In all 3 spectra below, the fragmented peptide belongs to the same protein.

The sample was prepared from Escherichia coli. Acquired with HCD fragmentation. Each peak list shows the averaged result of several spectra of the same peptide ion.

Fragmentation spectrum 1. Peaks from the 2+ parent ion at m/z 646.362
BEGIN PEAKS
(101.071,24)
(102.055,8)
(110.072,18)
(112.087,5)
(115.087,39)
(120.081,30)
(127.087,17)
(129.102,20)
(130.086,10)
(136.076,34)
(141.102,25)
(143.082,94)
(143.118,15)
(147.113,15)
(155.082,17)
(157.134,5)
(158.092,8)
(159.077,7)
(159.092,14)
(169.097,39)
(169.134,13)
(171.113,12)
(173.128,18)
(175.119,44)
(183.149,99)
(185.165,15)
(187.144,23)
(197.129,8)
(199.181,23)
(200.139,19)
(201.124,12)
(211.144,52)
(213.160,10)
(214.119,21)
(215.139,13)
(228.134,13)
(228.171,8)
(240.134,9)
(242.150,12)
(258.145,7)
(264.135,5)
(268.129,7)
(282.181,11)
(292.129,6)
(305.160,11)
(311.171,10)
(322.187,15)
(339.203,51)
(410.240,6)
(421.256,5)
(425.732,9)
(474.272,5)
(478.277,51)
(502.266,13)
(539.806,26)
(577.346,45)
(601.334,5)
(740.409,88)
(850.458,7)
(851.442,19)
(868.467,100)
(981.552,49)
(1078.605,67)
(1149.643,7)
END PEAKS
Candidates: {"AAAPLQYVGVFR": "99%"}
Assigned peaks:
* 868.47 = y7+
* 183.15 = int. PL-CO
* 143.08 = b2+
* 740.41 = y6+
* 1078.61 = y9+
* 211.14 = int. PL
* 478.28 = y4+
* 339.20 = int. PLQ
* 981.55 = y8+
* 577.35 = y5+
* 175.12 = y1+
* 115.09 = a2+
* 169.10 = int. AP
* 136.08 = imm Y
* 120.08 = imm F
* 539.81 = y9++
* 141.10 = int. AP-CO
* 101.07 = imm Q
* 214.12 = b3+
* 851.44 = y7-NH3+
* 322.19 = y2+
* 502.27 = int. PLQY
* 242.15 = int. LQ
* 282.18 = int. APL
* 305.16 = y2-NH3+
* 311.17 = b4+
* 240.13 = int. AAP
* 158.09 = y1-NH3+
* 1149.64 = y10+
* 292.13 = int. QY
* 410.24 = int. APLQ
* 112.09 = imm R-NH3
* 264.14 = int. QY-CO
* 601.33 = int. PLQYV
* 421.26 = y3+

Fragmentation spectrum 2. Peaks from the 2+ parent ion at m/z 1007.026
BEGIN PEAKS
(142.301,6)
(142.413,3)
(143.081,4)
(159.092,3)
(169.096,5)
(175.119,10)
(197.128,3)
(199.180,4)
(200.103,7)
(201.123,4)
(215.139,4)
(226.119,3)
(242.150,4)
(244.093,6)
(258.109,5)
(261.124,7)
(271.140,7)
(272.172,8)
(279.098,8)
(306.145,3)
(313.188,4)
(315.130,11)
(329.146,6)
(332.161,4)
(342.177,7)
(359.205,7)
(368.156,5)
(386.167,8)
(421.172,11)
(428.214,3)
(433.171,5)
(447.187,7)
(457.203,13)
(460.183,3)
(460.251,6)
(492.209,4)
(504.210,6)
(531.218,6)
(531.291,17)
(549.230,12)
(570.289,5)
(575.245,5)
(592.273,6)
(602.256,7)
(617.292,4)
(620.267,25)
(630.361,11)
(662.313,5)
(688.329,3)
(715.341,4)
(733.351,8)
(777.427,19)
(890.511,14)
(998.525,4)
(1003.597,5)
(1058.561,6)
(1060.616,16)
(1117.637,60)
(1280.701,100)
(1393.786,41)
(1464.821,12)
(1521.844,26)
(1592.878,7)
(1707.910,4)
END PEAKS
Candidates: {"AAYDAGAIYGGLIFVATSPR": "99%"}
Assigned peaks:
* 1280.70 = y12+
* 1117.64 = y11+
* 1393.79 = y13+
* 1521.84 = y15+
* 620.27 = b7+
* 777.43 = y7+
* 531.29 = y5+
* 1060.62 = y10+
* 890.51 = y8+
* 549.23 = b6+
* 1464.82 = y14+
* 421.17 = b4+
* 630.36 = y6+
* 315.13 = int. DAGA
* 175.12 = y1+
* 733.35 = b8+
* 279.10 = int. YD
* 272.17 = y2+
* 602.26 = b7-H2O+
* 359.21 = y3+
* 1592.88 = y16+
* 200.10 = int. AGA
* 342.18 = y3-NH3+
* 460.25 = y4+
* 592.27 = a7+
* 531.22 = b6-H2O+
* 244.09 = int. DAG
* 1003.60 = y9+
* 313.19 = int. AGAI
* 143.08 = b2+
* 492.21 = b5+
* 242.15 = int. GAI
* 1707.91 = y17+
* 715.34 = b8-H2O+
* 306.15 = b3+

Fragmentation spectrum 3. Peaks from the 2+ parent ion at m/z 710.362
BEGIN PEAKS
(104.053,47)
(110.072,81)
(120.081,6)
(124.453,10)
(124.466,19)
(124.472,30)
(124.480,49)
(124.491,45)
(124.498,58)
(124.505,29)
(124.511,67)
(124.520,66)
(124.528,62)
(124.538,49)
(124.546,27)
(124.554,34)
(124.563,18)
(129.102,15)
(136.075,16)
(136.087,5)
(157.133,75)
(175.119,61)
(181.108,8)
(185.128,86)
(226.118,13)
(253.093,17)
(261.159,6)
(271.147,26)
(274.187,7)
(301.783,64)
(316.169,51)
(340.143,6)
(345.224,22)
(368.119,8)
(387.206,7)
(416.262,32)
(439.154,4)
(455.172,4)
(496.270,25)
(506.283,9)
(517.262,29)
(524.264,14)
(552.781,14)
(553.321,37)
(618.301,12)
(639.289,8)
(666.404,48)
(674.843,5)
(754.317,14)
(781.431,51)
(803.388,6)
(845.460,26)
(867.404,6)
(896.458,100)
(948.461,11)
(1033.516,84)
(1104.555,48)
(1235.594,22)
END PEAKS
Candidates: {"ALMAHDDLHAAVR": "99%"}
Assigned peaks:
* 896.46 = y8+
* 185.13 = b2+
* 1033.52 = y9+
* 110.07 = imm H
* 157.13 = a2+
* 175.12 = y1+
* 781.43 = y7+
* 316.17 = b3+
* 666.40 = y6+
* 1104.56 = y10+
* 104.05 = imm M
* 553.32 = y5+
* 416.26 = y4+
* 517.26 = y9++
* 496.27 = a5+
* 1235.59 = y11+
* 345.22 = y3+
* 253.09 = int. HD
* 524.26 = b5+
* 552.78 = y10++
* 754.32 = b7+
* 618.30 = y11++
* 368.12 = int. HDD
* 639.29 = b6+
* 274.19 = y2+
* 387.21 = b4+
* 867.40 = b8+
* 340.14 = int. MAH
* 674.84 = y12++
* 439.15 = int. AHDD
* 455.17 = int. MAHD

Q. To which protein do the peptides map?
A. Tryptophan biosynthesis protein TrpCF (trpC, P00909).

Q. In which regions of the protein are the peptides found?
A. ALMAHDDLHAAVR (239-251), AAYDAGAIYGGLIFVATSPR (271-290), AAAPLQYVGVFR (302-313).

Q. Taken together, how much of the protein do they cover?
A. That is 45 of 453 residues, so 10%.